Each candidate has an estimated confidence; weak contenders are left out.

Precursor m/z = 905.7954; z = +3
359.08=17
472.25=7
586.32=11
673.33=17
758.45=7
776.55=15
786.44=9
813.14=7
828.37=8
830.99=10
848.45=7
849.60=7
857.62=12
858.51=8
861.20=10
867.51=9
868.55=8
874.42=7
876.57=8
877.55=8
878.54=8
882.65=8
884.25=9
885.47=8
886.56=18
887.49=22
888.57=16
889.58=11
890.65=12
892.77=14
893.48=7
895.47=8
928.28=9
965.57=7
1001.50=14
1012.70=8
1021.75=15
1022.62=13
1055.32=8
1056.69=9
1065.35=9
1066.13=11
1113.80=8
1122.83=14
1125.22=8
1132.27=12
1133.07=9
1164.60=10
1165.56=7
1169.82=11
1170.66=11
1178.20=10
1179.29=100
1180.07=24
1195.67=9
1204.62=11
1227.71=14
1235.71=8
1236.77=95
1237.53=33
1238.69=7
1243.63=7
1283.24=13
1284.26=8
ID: (+42.01)-STLKPEGQQALDQLYSQLSNLDPK
Certainty: doubtful
Neutral mass: 2714.364 Da
Marked peaks:
y3: 359.08
y5: 586.32
y6: 673.33
y7: 786.44
y9: 1001.50
y10: 1164.60
b11: 1195.67
b14++: 776.55
b17++: 965.57
b21++: 1179.29
b22++: 1236.77
b19-H2O++: 1056.69
b22-H2O++: 1227.71
y20++ or b20++: 1122.83
y10 isotope: 1165.56

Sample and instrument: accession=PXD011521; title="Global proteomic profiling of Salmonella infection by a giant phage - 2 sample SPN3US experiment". Cells pelleted and boiled in SDS buffer; SDS-PAGE with six gel slices per lane; TCEP reduction, iodoacetamide alkylation, trypsin digestion; label-free HPLC-ESI-MS/MS on an LTQ Orbitrap Velos Pro. The proteins had been digested by trypsin. Measured on LTQ Orbitrap Velos. MS2 resolution: low (0.5 m/z tolerance).